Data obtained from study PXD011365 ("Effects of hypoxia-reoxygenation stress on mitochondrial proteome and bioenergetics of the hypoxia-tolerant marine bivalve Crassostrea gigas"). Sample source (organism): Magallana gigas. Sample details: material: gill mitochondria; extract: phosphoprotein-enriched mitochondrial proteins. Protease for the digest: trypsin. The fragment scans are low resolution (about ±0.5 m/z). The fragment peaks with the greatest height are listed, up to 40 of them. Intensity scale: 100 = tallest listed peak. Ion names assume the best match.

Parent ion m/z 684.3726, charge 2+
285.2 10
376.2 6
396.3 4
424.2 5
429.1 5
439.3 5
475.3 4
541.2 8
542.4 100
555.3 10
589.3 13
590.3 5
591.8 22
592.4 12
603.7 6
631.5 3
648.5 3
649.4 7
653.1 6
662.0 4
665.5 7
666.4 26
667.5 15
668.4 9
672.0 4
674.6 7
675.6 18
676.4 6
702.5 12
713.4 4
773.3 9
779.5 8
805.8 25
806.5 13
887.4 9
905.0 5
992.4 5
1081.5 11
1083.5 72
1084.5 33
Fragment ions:
| m/z | ion |
|---|---|
| 376.2 | y3 |
| 475.3 | y4 |
| 589.3 | y5 |
| 702.5 | y6 |
| 773.3 | y7 |
| 887.4 | y8 |
| 1083.5 | y10 |
| 542.4 | y10²⁺ |
| 591.8 | y11²⁺ |
| 285.2 | b3 |
| 666.4 | b7 |
| 779.5 | b8 |
| 992.4 | b10 |
| 648.5 | b7-H2O |
| 649.4 | b7-NH3 |
| 675.6 | parent-H2O²⁺ |
| 590.3 | y5 13C |
| 667.5 | b7 13C |
| 1084.5 | y10 13C |
Interpretation: GQVPVNAINVNSR (very strong)
PTMs: none
Calculated mass: 1366.7317 Da
Error: -0.8 ppm
Intensity explained: 71%
Backbone bonds with an ion: 8 of 12
Observed mass: 1366.731 Da